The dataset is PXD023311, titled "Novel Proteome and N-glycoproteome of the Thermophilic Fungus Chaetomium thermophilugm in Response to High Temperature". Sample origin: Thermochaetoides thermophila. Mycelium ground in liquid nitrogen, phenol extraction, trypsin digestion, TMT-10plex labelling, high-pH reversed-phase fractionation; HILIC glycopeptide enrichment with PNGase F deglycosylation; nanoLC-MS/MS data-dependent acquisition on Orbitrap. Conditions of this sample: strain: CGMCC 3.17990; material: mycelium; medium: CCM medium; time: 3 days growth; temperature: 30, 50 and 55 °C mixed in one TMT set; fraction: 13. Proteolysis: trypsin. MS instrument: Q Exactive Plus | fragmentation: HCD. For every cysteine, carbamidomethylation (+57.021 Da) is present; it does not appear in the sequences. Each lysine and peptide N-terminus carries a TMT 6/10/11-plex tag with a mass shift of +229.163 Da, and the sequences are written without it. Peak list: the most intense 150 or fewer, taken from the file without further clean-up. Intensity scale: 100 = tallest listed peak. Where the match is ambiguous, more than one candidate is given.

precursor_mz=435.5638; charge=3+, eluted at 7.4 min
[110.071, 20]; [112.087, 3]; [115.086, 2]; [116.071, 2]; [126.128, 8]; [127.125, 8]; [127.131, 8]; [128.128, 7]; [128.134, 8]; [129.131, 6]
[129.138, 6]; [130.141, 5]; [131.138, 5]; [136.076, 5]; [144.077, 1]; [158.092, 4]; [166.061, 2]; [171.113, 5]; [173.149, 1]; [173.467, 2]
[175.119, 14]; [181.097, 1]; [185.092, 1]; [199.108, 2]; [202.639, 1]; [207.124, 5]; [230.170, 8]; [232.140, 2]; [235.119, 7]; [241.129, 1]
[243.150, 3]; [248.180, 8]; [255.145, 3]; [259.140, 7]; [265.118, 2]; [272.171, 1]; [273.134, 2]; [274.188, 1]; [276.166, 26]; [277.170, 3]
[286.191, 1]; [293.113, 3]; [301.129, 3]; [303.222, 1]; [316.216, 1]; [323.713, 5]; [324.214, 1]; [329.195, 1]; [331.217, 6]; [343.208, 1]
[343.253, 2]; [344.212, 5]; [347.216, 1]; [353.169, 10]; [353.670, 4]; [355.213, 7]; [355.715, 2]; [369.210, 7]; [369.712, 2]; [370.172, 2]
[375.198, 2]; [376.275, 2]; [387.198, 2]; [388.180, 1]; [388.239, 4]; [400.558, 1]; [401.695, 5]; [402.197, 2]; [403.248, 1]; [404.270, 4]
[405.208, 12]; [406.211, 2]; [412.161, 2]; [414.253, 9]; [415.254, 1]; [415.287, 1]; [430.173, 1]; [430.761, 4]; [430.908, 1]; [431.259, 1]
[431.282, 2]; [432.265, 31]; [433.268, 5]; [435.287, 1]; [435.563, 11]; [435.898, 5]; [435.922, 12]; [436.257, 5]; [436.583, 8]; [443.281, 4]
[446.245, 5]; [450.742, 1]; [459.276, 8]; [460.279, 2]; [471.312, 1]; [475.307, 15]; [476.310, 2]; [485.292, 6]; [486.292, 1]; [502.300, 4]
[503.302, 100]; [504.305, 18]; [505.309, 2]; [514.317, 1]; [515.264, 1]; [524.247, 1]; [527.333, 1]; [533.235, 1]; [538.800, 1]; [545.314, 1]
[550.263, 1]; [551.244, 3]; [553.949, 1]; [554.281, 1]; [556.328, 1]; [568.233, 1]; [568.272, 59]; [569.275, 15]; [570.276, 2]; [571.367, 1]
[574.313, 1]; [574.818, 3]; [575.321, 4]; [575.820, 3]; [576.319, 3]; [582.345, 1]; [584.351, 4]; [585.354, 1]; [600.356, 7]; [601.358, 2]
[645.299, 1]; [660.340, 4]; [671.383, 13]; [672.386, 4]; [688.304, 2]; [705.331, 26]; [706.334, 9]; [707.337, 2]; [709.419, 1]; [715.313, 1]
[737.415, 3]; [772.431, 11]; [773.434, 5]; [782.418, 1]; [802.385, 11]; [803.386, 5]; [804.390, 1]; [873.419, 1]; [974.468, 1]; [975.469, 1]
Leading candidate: TTAPHYETR (0.99)
Elemental formula: C54[13C]4H90N15[15N]O18; Mass error: -2.1 ppm; Share of listed intensity explained: 74%; Bond coverage: 8 of 8; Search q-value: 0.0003; Order taken from the database: none
Fragment ions: 175.12: y1, 276.17: y2, 405.21: y3, 568.27: y4, 705.33: y5, 353.17: y5^2, 802.39: y6, 401.70: y6^2, 873.42: y7, 974.47: y8, 331.22: b1, 432.27: b2, 503.30: b3, 600.36: b4, 737.42: b5, 369.21: b5^2, 450.74: b6^2, 515.26: b7^2, 158.09: y1-NH3, 259.14: y2-NH3, 387.20: y3-H2O, 388.18: y3-NH3, 550.26: y4-H2O, 551.24: y4-NH3, 688.30: y5-NH3, 414.25: b2-H2O, 485.29: b3-H2O, 582.35: b4-H2O, 303.22: a1, 404.27: a2, 475.31: a3, 709.42: a5, 435.56: precursor^3, 207.12: int. PH-CO, 235.12: int. PH, 265.12: int. YE-CO, 273.13: int. HY-CO, 293.11: int. YE, 301.13: int. HY, 412.16: int. HYE-H2O, 430.17: int. HYE, 110.07: immonium H, 112.09: immonium R-NH3, 136.08: immonium Y, 230.17: whole tag, 126.13: tag reporter, 127.13: tag reporter, 127.13: tag reporter, 128.13: tag reporter, 128.13: tag reporter, 129.13: tag reporter, 129.14: tag reporter, 130.14: tag reporter, 131.14: tag reporter, 277.17: y2+i, 353.67: y5^2+i, 369.71: b5^2+i, 402.20: y6^2+i, 406.21: y3+i, 415.25: b2-H2O+i, 433.27: b2+i, 435.90: precursor^3+i, 476.31: a3+i, 486.29: b3-H2O+i, 504.31: b3+i, 505.31: b3+2i, 569.28: y4+i, 570.28: y4+2i, 601.36: b4+i, 706.33: y5+i, 707.34: y5+2i, 803.39: y6+i, 804.39: y6+2i, 975.47: y8+i